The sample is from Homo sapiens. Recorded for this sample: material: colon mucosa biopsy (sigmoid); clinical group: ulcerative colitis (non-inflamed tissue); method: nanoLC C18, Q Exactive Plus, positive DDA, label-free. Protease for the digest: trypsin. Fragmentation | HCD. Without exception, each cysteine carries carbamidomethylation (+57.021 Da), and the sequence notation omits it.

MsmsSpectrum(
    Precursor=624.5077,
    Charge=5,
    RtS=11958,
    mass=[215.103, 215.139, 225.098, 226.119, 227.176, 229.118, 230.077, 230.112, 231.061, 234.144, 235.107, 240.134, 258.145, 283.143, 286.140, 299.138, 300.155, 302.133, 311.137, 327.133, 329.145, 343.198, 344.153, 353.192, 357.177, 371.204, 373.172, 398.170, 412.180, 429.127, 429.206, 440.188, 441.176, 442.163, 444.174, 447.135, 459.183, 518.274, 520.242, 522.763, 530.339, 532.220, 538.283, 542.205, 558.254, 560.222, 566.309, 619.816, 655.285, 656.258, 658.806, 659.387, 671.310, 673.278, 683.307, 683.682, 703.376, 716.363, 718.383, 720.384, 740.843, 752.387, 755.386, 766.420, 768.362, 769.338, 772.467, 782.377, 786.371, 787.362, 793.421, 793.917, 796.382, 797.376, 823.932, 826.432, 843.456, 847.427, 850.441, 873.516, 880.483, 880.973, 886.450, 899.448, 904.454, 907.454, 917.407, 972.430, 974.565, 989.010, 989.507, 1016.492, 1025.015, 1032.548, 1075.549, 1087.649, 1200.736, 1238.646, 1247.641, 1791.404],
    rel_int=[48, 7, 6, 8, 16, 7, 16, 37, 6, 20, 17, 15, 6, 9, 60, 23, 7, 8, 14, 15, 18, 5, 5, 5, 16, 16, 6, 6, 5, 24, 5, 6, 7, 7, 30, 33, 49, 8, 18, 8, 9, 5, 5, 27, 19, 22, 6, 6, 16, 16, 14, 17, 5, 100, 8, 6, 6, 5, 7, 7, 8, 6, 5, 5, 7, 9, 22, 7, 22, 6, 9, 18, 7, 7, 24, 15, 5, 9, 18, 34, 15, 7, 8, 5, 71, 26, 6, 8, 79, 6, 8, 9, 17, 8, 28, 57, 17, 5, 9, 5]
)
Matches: {"TQNDVDIADVAYYFEKDVKGESLFHSK": "99%"}
Calculated mass: 3117.4931 Da; Precursor mass error: +2.9 ppm; Protein: Epithelial cell adhesion molecule (EPCAM, P16422); Protein positions: 203-229; Precursor neutral mass: 3117.502 Da
What each peak is: 230.11 is b2; 234.14 is y2; 240.13 is y6+++; 283.14 is y7+++; 286.14 is int(ADV); 300.16 is int(DIA); 327.13 is b3-NH3; 329.15 is int(NDV); 343.20 is int(KDV); 344.15 is b3; 353.19 is y3-H2O; 357.18 is int(ADVA); 371.20 is y3; 373.17 is int(EKD); 398.17 is int(AYY); 441.18 is b4-H2O; 442.16 is b4-NH3; 444.17 is int(NDVD); 459.18 is b4; 518.27 is y4; 520.24 is int(FEKD); 558.25 is b5; 566.31 is y10++; 656.26 is b6-NH3; 673.28 is b6; 716.36 is y18+++; 718.38 is y6; 752.39 is y13++; 768.36 is b7-H2O; 769.34 is b7-NH3; 786.37 is b7; 847.43 is y7; 886.45 is y8-H2O; 904.45 is y8; 907.45 is y15++; 972.43 is b9; 989.01 is y16++; 989.51 is y16++ iso1; 1032.55 is y9